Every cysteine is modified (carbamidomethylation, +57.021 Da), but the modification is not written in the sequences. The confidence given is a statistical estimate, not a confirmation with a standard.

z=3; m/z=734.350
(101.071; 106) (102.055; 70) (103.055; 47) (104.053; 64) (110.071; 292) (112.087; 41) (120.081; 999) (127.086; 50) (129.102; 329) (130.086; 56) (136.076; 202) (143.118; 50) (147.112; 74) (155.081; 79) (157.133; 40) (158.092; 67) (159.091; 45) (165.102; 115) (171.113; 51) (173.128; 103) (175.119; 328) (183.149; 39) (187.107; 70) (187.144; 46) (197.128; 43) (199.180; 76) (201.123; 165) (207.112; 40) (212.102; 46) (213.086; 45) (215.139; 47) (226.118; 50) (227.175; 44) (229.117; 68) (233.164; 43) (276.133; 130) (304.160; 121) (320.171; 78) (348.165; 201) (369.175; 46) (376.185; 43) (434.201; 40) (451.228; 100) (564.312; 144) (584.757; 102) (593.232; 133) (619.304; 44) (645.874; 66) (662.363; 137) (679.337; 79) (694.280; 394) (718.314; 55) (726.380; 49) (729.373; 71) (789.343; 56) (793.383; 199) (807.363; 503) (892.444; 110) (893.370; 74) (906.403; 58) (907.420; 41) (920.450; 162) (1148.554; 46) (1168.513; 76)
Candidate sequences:
1. FQNCKDLFDLILTCEER: 0.99
Modified residues: only the fixed ones; Protein match: RNA polymerase II subunit A C-terminal domain phosphatase SSU72 (SSU72, Q9NP77); Taxon: Homo sapiens
Explained peaks: y1 at 175.119, y2 at 304.160, y4 at 593.232, y5 at 694.280, y6 at 807.363, y7 at 920.450, y9 at 1148.554, b2 at 276.133, b7 at 906.403, b9 at 1168.513, b9(2+) at 584.757, y1-NH3 at 158.092, y6-H2O at 789.343, internal LT-CO at 187.144, internal LT-H2O at 197.128, internal LI-CO at 199.180, internal DL-CO at 201.123, internal LT at 215.139, internal LI at 227.175, internal DL at 229.117, internal DLF at 376.185, imm Q at 101.071, imm E at 102.055, imm R-NH3 at 112.087, imm F at 120.081

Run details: Species sampled: Homo sapiens. Experimental condition: material: peripheral blood mononuclear cells; treatment: untreated control; extract: nuclear proteins; method: Q Exactive LC-MS/MS. The proteins underwent trypsin digestion. Spectra were acquired by HCD fragmentation.